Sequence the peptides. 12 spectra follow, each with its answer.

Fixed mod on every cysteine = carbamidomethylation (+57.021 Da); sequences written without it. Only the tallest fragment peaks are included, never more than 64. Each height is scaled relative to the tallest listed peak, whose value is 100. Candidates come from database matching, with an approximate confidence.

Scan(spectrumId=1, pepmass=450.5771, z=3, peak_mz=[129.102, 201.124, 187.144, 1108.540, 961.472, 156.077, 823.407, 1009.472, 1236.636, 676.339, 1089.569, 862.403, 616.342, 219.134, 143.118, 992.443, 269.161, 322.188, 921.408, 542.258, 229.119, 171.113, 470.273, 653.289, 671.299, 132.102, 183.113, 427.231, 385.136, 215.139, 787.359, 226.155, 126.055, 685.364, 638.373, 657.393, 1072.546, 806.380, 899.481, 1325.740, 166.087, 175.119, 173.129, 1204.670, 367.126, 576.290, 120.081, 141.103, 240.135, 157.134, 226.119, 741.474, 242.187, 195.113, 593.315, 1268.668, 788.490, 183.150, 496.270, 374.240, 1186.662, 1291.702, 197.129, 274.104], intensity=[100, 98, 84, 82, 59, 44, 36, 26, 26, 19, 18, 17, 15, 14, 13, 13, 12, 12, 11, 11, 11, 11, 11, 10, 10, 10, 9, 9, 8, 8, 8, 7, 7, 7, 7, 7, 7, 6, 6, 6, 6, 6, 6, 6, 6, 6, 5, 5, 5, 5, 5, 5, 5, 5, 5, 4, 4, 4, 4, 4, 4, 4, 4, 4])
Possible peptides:
* LKVADTERDRF: high, 99%
Formula: C58H96N18O19
Theoretical neutral mass: 1348.7099 Da
Precursor mass error: -0.3 ppm
Backbone bonds with an ion: 7 of 10
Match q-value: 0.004
From protein: Protein disulfide-isomerase (pdi-3, G5ED07)
Position in protein: 166-176
Annotation: 166.087 [y1], 322.188 [y2], 593.315 [y4], 823.407 [y6], 1009.472 [y8], 1108.540 [y9], 1236.636 [y10], 242.187 [b2], 576.290 [y4-NH3], 806.380 [y6-NH3], 921.408 [y7-NH3], 992.443 [y8-NH3], 120.081 [F immonium]

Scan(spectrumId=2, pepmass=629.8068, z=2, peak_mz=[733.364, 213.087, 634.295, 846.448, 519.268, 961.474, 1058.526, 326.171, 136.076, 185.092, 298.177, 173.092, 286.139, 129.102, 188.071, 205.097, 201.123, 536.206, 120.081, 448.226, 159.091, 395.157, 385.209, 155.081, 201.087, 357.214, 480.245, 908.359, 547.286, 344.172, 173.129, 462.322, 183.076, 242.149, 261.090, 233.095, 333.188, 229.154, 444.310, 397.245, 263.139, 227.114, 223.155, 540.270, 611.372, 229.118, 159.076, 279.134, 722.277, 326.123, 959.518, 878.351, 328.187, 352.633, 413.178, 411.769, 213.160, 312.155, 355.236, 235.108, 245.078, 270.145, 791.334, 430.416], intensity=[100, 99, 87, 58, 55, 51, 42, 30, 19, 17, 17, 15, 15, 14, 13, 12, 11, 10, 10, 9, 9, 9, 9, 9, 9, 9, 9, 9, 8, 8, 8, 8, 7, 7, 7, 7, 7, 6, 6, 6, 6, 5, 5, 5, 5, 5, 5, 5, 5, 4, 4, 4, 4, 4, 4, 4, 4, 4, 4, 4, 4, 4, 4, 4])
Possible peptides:
* EAPDIVDASRW: high, 99%
Formula: C55H83N15O19
Theoretical neutral mass: 1257.5990 Da
Precursor mass error: +0.1 ppm
Backbone bonds with an ion: 8 of 10
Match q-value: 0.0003
From protein: Nucleoporin SEH1 (npp-18, O45933)
Position in protein: 149-159
Annotation: 205.097 [y1], 448.226 [y3], 519.268 [y4], 634.295 [y5], 733.364 [y6], 846.448 [y7], 961.474 [y8], 1058.526 [y9], 201.087 [b2], 344.172 [y2-NH3], 183.076 [b2-H2O], 395.157 [b4-H2O], 173.092 [a2], 270.145 [a3], 159.076 [int AS], 185.092 [int PD-CO], 201.123 [int DI-CO], 213.087 [int PD], 213.160 [int IV], 229.118 [int DI], 286.139 [int VDA], 326.171 [int PDI], 328.187 [int DIV], 540.270 [int PDIVD], 159.091 [W immonium]

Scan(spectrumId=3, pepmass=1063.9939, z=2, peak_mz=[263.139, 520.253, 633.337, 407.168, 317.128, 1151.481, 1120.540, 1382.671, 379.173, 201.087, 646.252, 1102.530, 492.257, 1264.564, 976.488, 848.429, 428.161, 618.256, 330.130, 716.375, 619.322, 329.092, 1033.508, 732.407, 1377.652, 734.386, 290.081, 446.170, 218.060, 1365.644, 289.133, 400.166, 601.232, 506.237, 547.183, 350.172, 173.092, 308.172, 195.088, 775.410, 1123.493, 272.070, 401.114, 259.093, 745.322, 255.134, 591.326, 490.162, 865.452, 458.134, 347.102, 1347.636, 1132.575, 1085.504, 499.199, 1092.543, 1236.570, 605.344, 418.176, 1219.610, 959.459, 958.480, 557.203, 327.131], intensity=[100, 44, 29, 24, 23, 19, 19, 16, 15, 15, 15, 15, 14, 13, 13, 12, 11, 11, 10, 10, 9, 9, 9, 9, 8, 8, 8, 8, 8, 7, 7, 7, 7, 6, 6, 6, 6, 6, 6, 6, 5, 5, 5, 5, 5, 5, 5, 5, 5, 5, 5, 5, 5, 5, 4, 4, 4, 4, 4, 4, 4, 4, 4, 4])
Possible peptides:
* AEECGVVPDGHIITNQGSPF: high, 99%
Formula: C91H139N25O32S
Theoretical neutral mass: 2125.9739 Da
Precursor mass error: -0.3 ppm
Backbone bonds with an ion: 11 of 19
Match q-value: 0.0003
From protein: Peptidase M16 N-terminal domain-containing protein (ucr-2.3, Q9TZ33)
Position in protein: 216-235
Annotation: 263.139 [y2], 350.172 [y3], 1382.671 [y13], 201.087 [b2], 330.130 [b3], 490.162 [b4], 547.183 [b5], 646.252 [b6], 745.322 [b7], 1151.481 [b11], 1264.564 [b12], 1377.652 [b13], 1365.644 [y13-NH3], 173.092 [a2], 618.256 [a6], 1123.493 [a11], 1236.570 [a12], 308.172 [int GHI], 317.128 [int CGV], 329.092 [int ECG-H2O], 347.102 [int ECG], 407.168 [int PDGH], 446.170 [int ECGV], 520.253 [int PDGHI], 633.337 [int PDGHII]

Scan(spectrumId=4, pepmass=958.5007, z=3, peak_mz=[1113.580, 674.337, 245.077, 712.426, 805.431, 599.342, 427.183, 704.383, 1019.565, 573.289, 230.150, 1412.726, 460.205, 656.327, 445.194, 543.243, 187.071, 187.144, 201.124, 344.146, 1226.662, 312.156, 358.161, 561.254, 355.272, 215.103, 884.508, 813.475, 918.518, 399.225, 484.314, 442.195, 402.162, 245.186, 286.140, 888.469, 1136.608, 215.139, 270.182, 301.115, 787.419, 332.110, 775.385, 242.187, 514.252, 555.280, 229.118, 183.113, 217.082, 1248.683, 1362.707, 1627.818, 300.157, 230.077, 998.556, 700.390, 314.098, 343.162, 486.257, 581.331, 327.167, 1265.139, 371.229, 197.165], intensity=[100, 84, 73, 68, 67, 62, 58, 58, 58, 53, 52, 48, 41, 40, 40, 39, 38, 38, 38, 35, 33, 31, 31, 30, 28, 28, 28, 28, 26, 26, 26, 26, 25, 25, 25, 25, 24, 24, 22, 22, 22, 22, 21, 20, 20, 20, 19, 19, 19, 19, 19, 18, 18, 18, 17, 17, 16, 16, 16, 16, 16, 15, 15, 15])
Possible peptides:
* IKIEDITANDLGEVDEVTITKDDTLL: high, 99%
Formula: C124H209N29O48
Theoretical neutral mass: 2872.4805 Da
Precursor mass error: -0.1 ppm
Backbone bonds with an ion: 17 of 25
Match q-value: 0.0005
Annotation: 245.186 [y2], 704.383 [y6], 805.431 [y7], 918.518 [y8], 1019.565 [y9], 1362.707 [y12], 242.187 [b2], 355.272 [b3], 484.314 [b4], 599.342 [b5], 712.426 [b6], 813.475 [b7], 884.508 [b8], 998.556 [b9], 1113.580 [b10], 1226.662 [b11], 1412.726 [b13], 787.419 [y7-H2O], 581.331 [b5-H2O], 286.140 [int DLG], 300.157 [int LGE], 301.115 [int AND], 314.098 [int DDT-H2O], 332.110 [int DDT], 343.162 [int NDL], 344.146 [int EVD], 358.161 [int IED], 371.229 [int KIE], 399.225 [int LGEV], 402.162 [int TAND], 445.194 [int DEVT], 460.205 [int TKDD], 486.257 [int KIED]

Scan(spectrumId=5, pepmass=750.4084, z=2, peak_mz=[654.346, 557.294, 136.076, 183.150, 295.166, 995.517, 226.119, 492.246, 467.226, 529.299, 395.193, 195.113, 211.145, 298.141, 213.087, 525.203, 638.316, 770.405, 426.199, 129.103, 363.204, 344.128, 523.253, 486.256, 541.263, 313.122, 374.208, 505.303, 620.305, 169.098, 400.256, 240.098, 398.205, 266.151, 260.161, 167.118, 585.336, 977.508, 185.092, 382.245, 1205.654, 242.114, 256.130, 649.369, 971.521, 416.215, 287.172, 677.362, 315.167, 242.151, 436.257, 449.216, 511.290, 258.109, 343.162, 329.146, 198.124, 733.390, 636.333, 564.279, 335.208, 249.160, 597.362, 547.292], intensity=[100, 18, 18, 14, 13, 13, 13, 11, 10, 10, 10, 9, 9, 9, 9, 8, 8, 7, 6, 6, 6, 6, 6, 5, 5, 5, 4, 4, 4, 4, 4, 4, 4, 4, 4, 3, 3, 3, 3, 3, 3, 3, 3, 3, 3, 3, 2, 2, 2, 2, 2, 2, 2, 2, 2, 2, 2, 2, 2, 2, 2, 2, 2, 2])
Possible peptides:
* ASKIEPGSPQPIYL: fairly high, 90%
Formula: C69H110N16O21
Theoretical neutral mass: 1498.8031 Da
Precursor mass error: -0.6 ppm
Backbone bonds with an ion: 6 of 13
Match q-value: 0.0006
From protein: cysteine desulfurase (nfs-1, O61741)
Position in protein: 2-15
Annotation: 295.166 [y2], 505.303 [y4], 971.521 [y9], 287.172 [b3], 400.256 [b4], 529.299 [b5], 770.405 [b8], 995.517 [b10], 1205.654 [b12], 382.245 [b4-H2O], 511.290 [b5-H2O], 977.508 [b10-H2O], 136.076 [Y immonium]

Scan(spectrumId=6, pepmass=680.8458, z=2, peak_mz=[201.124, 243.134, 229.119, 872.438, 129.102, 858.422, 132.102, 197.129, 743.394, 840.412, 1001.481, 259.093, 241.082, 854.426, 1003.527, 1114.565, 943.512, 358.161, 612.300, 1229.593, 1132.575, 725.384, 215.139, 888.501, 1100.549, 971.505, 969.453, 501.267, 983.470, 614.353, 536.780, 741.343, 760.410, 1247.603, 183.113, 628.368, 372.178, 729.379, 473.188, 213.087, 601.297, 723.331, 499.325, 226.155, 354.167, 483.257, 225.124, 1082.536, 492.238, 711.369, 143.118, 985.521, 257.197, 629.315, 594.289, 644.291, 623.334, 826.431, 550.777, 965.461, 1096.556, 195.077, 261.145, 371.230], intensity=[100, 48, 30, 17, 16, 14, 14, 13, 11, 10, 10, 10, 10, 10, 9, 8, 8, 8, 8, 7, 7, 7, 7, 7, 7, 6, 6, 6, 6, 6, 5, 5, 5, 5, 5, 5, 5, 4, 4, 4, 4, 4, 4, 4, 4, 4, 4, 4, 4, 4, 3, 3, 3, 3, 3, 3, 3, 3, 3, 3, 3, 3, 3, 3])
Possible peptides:
* DLEDKKEIEEL: high, 99%
Formula: C58H97N13O24
Theoretical neutral mass: 1359.6769 Da
Precursor mass error: +0.1 ppm
Backbone bonds with an ion: 10 of 10
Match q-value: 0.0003
From protein: Small ribosomal subunit protein RACK1 (rack-1, Q21215)
Position in protein: 266-276
Annotation: 132.102 [y1], 261.145 [y2], 760.410 [y6], 888.501 [y7], 1003.527 [y8], 1132.575 [y9], 623.334 [y10(2+)], 229.119 [b2], 358.161 [b3], 473.188 [b4], 729.379 [b6], 858.422 [b7], 971.505 [b8], 1100.549 [b9], 550.777 [b9(2+)], 1229.593 [b10], 243.134 [y2-H2O], 372.178 [y3-H2O], 985.521 [y8-H2O], 1114.565 [y9-H2O], 711.369 [b6-H2O], 840.412 [b7-H2O], 1082.536 [b9-H2O], 201.124 [a2], 943.512 [a8], 241.082 [int EE-H2O], 257.197 [int KK], 259.093 [int EE], 371.230 [int KEI], 499.325 [int KKEI], 501.267 [int EDKK]

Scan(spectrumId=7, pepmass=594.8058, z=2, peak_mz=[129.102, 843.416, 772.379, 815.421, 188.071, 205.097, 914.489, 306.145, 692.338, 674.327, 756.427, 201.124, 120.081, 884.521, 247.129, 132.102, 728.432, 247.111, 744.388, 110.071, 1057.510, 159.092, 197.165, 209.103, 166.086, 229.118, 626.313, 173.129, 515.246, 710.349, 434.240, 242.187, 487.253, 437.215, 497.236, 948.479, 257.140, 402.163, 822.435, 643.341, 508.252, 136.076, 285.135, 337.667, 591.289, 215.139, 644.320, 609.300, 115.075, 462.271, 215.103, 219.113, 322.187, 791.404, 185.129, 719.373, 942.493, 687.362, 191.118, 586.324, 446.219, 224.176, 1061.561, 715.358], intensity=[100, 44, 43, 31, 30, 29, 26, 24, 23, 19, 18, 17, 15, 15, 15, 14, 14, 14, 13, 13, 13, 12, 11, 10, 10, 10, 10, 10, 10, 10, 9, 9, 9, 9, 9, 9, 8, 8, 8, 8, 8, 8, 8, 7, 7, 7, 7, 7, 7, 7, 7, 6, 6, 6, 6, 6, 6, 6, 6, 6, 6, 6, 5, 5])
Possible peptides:
* ARSMPTAGAVDL: high, 99%
Formula: C49H85N15O17S
Theoretical neutral mass: 1187.5969 Da
Precursor mass error: +0.2 ppm
Backbone bonds with an ion: 7 of 11
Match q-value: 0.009
From protein: phosphoglucomutase (alpha-D-glucose-1,6-bisphosphate-dependent) (pgm-1, Q21742)
Position in protein: 338-349
Annotation: 132.102 [y1], 247.129 [y2], 446.219 [b4], 644.320 [b6], 715.358 [b7], 772.379 [b8], 843.416 [b9], 942.493 [b10], 1057.510 [b11], 229.118 [y2-H2O], 626.313 [b6-H2O], 687.362 [a7], 744.388 [a8], 815.421 [a9], 914.489 [a10]

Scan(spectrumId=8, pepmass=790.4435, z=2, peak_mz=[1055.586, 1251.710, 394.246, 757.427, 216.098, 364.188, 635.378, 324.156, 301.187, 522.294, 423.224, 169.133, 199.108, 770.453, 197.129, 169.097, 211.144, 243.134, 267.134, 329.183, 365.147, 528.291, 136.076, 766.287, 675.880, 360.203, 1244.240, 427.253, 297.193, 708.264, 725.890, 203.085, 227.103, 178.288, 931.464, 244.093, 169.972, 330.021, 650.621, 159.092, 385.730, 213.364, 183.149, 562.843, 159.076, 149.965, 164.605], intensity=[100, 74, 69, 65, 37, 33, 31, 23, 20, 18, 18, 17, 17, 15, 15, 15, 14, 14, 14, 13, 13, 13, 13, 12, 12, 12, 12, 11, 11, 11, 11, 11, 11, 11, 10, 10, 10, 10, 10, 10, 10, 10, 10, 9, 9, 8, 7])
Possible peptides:
* SAGLPVPSTPQGISRL: fairly high, 90%
Formula: C69H118N20O22
Theoretical neutral mass: 1578.8730 Da
Precursor mass error: -0.3 ppm
Backbone bonds with an ion: 5 of 15
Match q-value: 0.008
From protein: Vitellogenin-6 (vit-6, P18948)
Position in protein: 49-64
Annotation: 770.453 [y7], 1055.586 [y10], 528.291 [y10(2+)], 1251.710 [y12], 159.076 [b2], 216.098 [b3], 329.183 [b4], 427.253 [y8-H2O(2+)], 301.187 [a4]

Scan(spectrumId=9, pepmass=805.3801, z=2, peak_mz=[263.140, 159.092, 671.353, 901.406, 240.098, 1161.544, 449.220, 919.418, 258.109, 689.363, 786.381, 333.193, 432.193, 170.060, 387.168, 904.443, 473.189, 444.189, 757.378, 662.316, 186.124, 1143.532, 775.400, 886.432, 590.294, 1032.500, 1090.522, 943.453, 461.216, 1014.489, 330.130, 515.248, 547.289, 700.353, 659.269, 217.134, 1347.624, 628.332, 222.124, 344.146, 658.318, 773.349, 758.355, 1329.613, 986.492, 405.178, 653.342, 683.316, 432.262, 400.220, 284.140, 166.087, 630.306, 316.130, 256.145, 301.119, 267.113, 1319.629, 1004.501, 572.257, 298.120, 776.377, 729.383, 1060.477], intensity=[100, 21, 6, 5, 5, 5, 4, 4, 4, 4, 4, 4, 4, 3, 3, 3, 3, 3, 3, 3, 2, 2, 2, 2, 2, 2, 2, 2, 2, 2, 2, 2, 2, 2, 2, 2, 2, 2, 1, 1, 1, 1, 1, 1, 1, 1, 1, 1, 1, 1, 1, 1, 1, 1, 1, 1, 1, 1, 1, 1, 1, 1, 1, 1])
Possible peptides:
* EQFGKVDDIEWPF: high, 99%
Formula: C76H104N16O23
Theoretical neutral mass: 1608.7460 Da
Precursor mass error: -0.2 ppm
Backbone bonds with an ion: 9 of 12
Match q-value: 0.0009
From protein: RRM domain-containing protein (sqd-1, Q4W5P0)
Position in protein: 131-143
Annotation: 166.087 [y1], 263.140 [y2], 449.220 [y3], 258.109 [b2], 405.178 [b3], 590.294 [b5], 689.363 [b6], 919.418 [b8], 1032.500 [b9], 1161.544 [b10], 1347.624 [b11], 240.098 [b2-H2O], 387.168 [b3-H2O], 444.189 [b4-H2O], 671.353 [b6-H2O], 786.381 [b7-H2O], 901.406 [b8-H2O], 1014.489 [b9-H2O], 1143.532 [b10-H2O], 1329.613 [b11-H2O], 1004.501 [a9], 1319.629 [a11], 186.124 [int GK], 256.145 [int WP-CO], 284.140 [int WP], 298.120 [int EW-H2O], 316.130 [int EW], 330.130 [int VDD], 333.193 [int FGK], 344.146 [int DDI], 400.220 [int GKVD], 432.262 [int FGKV], 473.189 [int DDIE], 159.092 [W immonium]

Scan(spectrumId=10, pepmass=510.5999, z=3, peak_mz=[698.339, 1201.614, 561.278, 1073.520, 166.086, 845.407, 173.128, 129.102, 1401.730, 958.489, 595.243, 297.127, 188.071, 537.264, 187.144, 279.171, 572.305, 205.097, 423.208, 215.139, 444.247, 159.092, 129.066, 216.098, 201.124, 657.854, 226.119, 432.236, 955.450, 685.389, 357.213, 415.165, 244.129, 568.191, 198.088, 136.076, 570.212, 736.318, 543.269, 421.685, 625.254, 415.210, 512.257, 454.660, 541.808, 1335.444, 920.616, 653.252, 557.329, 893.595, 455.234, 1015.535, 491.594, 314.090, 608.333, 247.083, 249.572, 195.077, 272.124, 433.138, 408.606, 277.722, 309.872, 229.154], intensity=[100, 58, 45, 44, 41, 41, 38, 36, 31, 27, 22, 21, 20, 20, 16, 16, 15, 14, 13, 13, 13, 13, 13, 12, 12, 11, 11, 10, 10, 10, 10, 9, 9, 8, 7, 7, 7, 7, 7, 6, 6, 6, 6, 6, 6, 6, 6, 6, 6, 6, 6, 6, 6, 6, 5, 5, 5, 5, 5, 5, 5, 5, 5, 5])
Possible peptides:
* GASIKDIFHERAW: high, 99%
Formula: C70H104N20O19
Theoretical neutral mass: 1528.7787 Da
Precursor mass error: -0.5 ppm
Backbone bonds with an ion: 11 of 12
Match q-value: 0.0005
From protein: L-serine deaminase (srdh-1, Q21080)
Position in protein: 448-460
Annotation: 205.097 [y1], 432.236 [y3], 561.278 [y4], 698.339 [y5], 845.407 [y6], 423.208 [y6(2+)], 958.489 [y7], 1073.520 [y8], 537.264 [y8(2+)], 1201.614 [y9], 657.854 [y10(2+)], 1401.730 [y11], 491.594 [y12(3+)], 129.066 [b2], 216.098 [b3], 572.305 [b6], 685.389 [b7], 415.210 [y3-NH3], 543.269 [y4-H2O], 198.088 [b3-H2O], 173.128 [int SI-CO], 201.124 [int SI], 244.129 [int KD], 357.213 [int IKD], 444.247 [int SIKD], 159.092 [W immonium]

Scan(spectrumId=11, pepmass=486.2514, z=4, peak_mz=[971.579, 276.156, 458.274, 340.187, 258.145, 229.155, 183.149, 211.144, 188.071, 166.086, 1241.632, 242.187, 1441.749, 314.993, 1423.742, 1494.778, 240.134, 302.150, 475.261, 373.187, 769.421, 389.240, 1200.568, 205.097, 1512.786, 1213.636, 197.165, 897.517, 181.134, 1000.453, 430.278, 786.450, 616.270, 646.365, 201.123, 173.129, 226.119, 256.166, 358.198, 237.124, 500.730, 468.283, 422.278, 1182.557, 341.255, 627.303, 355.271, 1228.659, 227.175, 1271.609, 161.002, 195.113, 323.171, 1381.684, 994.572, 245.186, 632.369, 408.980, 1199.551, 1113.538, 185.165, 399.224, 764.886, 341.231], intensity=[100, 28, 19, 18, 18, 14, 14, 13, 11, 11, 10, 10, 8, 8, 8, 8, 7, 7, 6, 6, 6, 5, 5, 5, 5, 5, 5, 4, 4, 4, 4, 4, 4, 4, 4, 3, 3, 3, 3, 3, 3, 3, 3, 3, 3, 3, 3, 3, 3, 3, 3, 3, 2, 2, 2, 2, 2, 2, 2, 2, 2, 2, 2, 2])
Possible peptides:
* IKVTGKCTTDHISAAGPW: fairly high, 90%
Formula: C85H136N24O26S
Theoretical neutral mass: 1940.9778 Da
Precursor mass error: -0.7 ppm
Backbone bonds with an ion: 7 of 17
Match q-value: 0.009
From protein: Probable aconitate hydratase, mitochondrial (aco-2, P34455)
Position in protein: 580-597
Annotation: 205.097 [y1], 302.150 [y2], 242.187 [b2], 341.255 [b3], 1241.632 [b11], 1441.749 [b13], 1512.786 [b14], 1423.742 [b13-H2O], 1494.778 [b14-H2O], 1213.636 [a11]

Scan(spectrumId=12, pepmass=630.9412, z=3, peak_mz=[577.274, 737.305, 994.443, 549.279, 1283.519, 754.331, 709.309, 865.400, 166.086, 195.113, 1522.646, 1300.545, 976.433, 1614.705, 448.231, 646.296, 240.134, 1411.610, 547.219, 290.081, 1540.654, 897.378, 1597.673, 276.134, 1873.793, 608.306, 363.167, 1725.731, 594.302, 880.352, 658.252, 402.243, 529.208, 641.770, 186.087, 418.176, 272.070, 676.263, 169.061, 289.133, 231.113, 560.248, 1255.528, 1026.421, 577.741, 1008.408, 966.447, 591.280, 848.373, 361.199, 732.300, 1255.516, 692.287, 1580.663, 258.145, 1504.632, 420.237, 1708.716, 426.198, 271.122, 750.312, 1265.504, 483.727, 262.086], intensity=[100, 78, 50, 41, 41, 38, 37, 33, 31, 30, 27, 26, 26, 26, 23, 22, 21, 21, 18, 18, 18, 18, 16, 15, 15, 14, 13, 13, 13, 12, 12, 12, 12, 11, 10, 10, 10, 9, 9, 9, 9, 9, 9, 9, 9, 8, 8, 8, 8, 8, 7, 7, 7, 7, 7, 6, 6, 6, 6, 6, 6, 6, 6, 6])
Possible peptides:
* RFGSECKECEKEGQF: high, 99%
Formula: C78H119N23O28S2
Theoretical neutral mass: 1889.8036 Da
Precursor mass error: -1.0 ppm
Backbone bonds with an ion: 12 of 14
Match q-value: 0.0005
Annotation: 166.086 [y1], 608.306 [y5], 897.378 [y7], 1026.421 [y8], 361.199 [b3], 448.231 [b4], 577.274 [b5], 737.305 [b6], 865.400 [b7], 994.443 [b8], 577.741 [b9(2+)], 1283.519 [b10], 1411.610 [b11], 1540.654 [b12], 1597.673 [b13], 1725.731 [b14], 276.134 [y2-H2O], 591.280 [y5-NH3], 880.352 [y7-NH3], 1008.408 [y8-H2O], 560.248 [b5-NH3], 848.373 [b7-NH3], 976.433 [b8-H2O], 1265.504 [b10-H2O], 1522.646 [b12-H2O], 1580.663 [b13-NH3], 1708.716 [b14-NH3], 420.237 [a4], 549.279 [a5], 709.309 [a6], 966.447 [a8], 1255.516 [a10], 186.087 [int GQ], 240.134 [int KE-H2O], 258.145 [int KE], 262.086 [int EC-CO], 272.070 [int EC-H2O], 289.133 [int CK], 290.081 [int EC], 418.176 [int ECK], 547.219 [int ECKE]

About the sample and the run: Sampled organism(s): Caenorhabditis elegans. The proteins had been digested by chymotrypsin.